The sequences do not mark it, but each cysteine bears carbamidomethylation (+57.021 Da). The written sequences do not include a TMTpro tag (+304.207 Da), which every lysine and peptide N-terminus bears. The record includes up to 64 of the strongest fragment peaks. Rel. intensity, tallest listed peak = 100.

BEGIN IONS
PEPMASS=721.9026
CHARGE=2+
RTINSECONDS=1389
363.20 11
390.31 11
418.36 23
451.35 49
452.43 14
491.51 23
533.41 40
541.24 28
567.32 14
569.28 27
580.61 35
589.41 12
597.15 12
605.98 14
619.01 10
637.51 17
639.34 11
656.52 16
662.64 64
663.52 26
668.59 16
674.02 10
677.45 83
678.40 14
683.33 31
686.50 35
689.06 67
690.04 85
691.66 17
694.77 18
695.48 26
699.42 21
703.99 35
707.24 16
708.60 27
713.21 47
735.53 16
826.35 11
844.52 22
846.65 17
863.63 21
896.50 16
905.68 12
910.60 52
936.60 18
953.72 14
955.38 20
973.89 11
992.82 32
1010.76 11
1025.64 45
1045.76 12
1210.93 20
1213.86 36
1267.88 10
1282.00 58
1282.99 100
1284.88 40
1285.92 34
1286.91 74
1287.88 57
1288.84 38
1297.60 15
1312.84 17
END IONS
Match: LDENSEK (confidence 0.65); LDSDEQK (confidence 0.20)
Different peptides fit this precursor.
Neutral mass: 1441.791 Da
Ion assignments (first sequence): a1 (390.31) | b1 (418.36) | y1 (451.35) | y1 isotope (452.43) | b2 (533.41) | y2 (580.61) | b3 (662.64) | b3 isotope (663.52) | precursor-H2O²⁺ (713.21) | b5-NH3 (846.65) | b5 (863.63) | y5 (910.60) | b6 (992.82) | y6 (1025.64)

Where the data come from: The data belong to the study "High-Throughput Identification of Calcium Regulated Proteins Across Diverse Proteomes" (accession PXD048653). In terms of species, the sample is from Homo sapiens. Sample details: strain: HEK293T; material: cell lysate, soluble fraction after heating; treatment: thermal gradient 42-62 °C (PISA). Enzyme used for proteolysis: trypsin. Which instrument and fragmentation? Orbitrap Eclipse and CID. MS2 resolution: low (0.5 m/z tolerance).